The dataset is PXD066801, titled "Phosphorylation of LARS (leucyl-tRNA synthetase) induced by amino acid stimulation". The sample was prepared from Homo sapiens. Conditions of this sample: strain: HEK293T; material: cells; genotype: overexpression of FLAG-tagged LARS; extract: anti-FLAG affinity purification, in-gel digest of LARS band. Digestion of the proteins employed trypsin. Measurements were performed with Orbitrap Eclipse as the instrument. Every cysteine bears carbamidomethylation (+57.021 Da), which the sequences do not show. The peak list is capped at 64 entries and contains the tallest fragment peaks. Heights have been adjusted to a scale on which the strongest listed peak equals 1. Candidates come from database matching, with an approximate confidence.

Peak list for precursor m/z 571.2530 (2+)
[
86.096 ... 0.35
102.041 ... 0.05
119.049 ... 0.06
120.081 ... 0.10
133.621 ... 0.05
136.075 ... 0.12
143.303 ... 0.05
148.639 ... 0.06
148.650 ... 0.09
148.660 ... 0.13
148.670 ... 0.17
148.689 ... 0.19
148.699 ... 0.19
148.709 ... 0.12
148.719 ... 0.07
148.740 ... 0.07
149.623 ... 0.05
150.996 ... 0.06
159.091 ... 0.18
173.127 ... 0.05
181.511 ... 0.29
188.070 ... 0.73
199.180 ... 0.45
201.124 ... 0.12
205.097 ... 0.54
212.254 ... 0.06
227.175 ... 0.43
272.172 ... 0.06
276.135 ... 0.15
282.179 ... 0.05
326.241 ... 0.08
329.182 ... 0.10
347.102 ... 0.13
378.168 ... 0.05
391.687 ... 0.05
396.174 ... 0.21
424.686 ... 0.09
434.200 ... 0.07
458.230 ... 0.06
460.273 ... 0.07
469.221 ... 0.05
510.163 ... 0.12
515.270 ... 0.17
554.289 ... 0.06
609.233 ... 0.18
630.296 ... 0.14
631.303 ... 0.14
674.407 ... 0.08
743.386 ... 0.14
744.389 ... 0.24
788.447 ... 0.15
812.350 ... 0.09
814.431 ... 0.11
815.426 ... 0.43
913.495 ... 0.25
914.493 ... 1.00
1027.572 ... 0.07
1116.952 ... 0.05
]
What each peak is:
  205.097 y1 +W
  276.135 y2 +A
  434.200 y4 +TG
  347.102 b3 +CAD
  510.163 b4 +Y
  609.233 b5 +V
  136.075 Imm-Y
  159.091 Imm-W
Candidate: CADYVVTGAW (confidence 0.99)
Modifications: only the fixed ones
Chemical formula: C51H72N12O16S
Matched intensity: 16%
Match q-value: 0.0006
Termini: one end was not made by the enzyme